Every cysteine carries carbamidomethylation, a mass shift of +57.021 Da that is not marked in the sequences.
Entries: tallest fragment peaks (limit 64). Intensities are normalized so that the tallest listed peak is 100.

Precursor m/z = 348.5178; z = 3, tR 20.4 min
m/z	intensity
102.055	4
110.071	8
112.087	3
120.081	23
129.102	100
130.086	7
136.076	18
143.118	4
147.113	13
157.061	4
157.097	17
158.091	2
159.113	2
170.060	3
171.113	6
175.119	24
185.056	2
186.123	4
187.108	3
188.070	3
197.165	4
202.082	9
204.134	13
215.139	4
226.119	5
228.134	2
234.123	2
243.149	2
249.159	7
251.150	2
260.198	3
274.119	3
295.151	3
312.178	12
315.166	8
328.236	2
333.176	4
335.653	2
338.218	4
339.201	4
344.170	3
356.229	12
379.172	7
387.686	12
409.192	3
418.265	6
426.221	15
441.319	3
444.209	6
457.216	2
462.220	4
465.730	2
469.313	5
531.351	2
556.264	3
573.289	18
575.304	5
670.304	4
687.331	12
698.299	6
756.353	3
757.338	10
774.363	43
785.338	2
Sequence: IGVSNFNHR
Assignment confidence: 99%
Modifications: none
Calculated mass: 1042.5308 Da
Precursor mass error: +0.7 ppm
Bond coverage: 8 of 8
Measured neutral mass: 1042.532 Da
Annotated peaks:
  129.102 int(GV-CO)
  774.363 y6
  175.119 y1
  120.081 Imm-F
  573.289 y4
  157.097 int(GV)
  426.221 y3
  312.178 y2
  687.331 y5
  387.686 y6^2+
  757.338 y6-NH3
  202.082 int(SN)
  110.071 Imm-H
  379.172 y6-NH3^2+
  171.113 b2
  339.201 b4-H2O
  670.304 y5-NH3
  143.118 a2
  344.170 y5^2+
  409.192 y3-NH3
  187.108 int(VS)
  556.264 y4-NH3
  112.087 Imm-R-NH3
  756.353 y6-H2O
  295.151 y2-NH3
  465.730 y8^2+
  158.091 y1-NH3
  159.113 int(VS-CO)
  335.653 y5-NH3^2+
  457.216 y8-NH3^2+

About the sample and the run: Sample organism: Homo sapiens. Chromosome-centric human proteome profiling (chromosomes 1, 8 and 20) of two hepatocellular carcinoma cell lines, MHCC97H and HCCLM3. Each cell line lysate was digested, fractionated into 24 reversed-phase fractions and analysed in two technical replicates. Sample conditions: run type: fraction series; strain: MHCC97H; material: cells; health: hepatocellular carcinoma; method: Q Exactive, data-dependent LC-MS/MS. The fragments were produced by HCD.